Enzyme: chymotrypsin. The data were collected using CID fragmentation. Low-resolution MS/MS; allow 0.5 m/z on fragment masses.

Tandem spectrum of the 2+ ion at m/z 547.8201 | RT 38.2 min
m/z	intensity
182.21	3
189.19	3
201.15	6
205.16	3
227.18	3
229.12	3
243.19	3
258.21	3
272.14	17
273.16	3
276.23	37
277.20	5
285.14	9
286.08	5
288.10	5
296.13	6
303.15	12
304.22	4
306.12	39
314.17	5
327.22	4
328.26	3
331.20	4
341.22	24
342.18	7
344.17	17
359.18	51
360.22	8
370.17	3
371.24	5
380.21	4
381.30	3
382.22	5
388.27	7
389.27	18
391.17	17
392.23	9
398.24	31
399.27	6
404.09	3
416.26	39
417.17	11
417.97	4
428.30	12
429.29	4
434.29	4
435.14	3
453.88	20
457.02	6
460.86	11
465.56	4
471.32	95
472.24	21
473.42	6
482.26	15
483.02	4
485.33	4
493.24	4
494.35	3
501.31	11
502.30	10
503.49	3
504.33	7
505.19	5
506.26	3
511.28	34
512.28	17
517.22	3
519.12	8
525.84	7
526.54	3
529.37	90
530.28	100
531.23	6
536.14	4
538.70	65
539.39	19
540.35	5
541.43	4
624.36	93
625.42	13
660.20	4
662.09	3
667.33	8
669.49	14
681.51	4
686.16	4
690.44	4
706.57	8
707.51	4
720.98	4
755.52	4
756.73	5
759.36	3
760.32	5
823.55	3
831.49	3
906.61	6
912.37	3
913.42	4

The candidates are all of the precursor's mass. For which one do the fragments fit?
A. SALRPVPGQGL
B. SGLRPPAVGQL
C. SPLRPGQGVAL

Best fit: A

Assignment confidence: 99%
Ions assigned:
471.32,y5
624.36,b6
538.70,parent-H2O^2
472.24,y5 13C
453.88,b9^2
272.14,b3
482.26,b10^2
625.42,b6 13C
428.30,b4
667.33,y7
906.61,b9
429.29,b4 13C
189.19,y2
823.55,y8